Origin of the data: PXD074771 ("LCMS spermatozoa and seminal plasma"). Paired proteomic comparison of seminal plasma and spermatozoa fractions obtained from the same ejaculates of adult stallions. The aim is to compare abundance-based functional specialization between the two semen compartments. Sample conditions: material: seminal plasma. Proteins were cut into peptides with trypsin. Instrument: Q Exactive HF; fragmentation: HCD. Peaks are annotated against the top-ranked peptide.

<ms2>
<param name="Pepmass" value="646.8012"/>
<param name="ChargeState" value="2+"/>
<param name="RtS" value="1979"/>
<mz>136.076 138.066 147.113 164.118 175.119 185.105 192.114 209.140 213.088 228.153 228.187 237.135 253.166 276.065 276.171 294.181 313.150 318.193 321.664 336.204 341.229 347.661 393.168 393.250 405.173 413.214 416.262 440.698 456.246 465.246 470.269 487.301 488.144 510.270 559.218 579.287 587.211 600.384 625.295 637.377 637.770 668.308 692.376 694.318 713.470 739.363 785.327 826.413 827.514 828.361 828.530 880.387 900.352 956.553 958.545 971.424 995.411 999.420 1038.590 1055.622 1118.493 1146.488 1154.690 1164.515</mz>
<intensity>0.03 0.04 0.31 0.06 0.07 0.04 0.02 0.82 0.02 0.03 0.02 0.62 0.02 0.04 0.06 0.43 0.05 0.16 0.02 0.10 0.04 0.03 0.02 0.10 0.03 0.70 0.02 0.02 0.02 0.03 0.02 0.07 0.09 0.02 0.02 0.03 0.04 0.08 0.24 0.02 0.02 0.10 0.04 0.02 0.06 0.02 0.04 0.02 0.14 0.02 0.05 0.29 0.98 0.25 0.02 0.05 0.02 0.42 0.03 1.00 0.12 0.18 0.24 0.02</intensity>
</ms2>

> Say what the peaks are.
147.113,y1
294.181,y2
393.250,y3
668.308,y5
880.387,y7
440.698,y7²⁺
995.411,y8
185.105,b1
413.214,b3
510.270,b4
625.295,b5
313.150,b5²⁺
785.327,b6
393.168,b6²⁺
900.352,b7
999.420,b8
1146.488,b9
276.171,y2-H2O
971.424,a8
1118.493,a9
213.088,DP internal
276.065,DC(+57.02) internal
488.144,DPDC(+57.02) internal
587.211,PDC(+57.02)DV internal

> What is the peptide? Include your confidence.
(+27.99)-RIDPDC(+57.02)DVFK, probability 85%

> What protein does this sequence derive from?
Kazal-like domain-containing protein (A0A3Q2LLY5), residues 34 to 43.

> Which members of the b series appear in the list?
b1, b3, b4, b5, b6, b7, b8 and b9.

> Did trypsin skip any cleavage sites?
Missed sites: 1, after R1.